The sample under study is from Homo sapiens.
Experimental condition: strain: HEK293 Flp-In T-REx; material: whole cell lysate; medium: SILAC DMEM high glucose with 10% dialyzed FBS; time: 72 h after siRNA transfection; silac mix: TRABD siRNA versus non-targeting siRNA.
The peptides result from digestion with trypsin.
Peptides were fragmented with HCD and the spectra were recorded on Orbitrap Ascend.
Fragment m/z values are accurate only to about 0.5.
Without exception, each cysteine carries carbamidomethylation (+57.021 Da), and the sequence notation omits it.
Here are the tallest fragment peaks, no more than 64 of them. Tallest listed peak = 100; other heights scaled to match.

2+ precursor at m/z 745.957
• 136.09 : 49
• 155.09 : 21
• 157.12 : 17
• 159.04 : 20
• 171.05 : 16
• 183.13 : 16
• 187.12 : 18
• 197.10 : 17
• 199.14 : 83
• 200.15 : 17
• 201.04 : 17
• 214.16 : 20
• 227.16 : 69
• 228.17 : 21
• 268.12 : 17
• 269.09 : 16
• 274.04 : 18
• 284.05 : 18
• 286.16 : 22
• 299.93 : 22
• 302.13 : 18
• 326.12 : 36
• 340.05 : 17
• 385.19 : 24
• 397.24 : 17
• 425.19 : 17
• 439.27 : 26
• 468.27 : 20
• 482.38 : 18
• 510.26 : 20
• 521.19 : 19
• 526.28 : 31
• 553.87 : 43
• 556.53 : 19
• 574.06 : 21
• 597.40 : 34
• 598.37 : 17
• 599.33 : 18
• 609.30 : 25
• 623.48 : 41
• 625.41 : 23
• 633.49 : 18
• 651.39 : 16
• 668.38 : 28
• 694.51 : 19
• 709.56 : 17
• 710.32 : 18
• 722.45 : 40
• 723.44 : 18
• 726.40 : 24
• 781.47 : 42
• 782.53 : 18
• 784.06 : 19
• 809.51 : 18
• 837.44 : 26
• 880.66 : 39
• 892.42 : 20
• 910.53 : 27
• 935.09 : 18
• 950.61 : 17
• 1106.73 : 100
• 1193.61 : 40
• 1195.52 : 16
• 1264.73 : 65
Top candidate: ILASPVELALVVMK(+8), probability 0.99
Chemical formula: C63[13C]6H123N13[15N]2O18S; Intensity explained: 42%; Measured neutral mass: 1489.899 Da; Order not shown by the fragments: L10-V12
Peaks accounted for:
| m/z | ion |
|---|---|
| 155.09 | y1 |
| 199.14 | a2 |
| 227.16 | b2 |
| 268.12 | y2-H2O |
| 286.16 | y2 |
| 385.19 | y3 or b4 |
| 482.38 | b5 |
| 553.87 | y10(2+) |
| 597.40 | y5 |
| 598.37 | y5 13C |
| 651.39 | y6-NH3 |
| 668.38 | y6 |
| 710.32 | b7 |
| 781.47 | y7 |
| 782.53 | y7 13C |
| 910.53 | y8 |
| 1106.73 | y10 |
| 1193.61 | y11 |
| 1264.73 | y12 |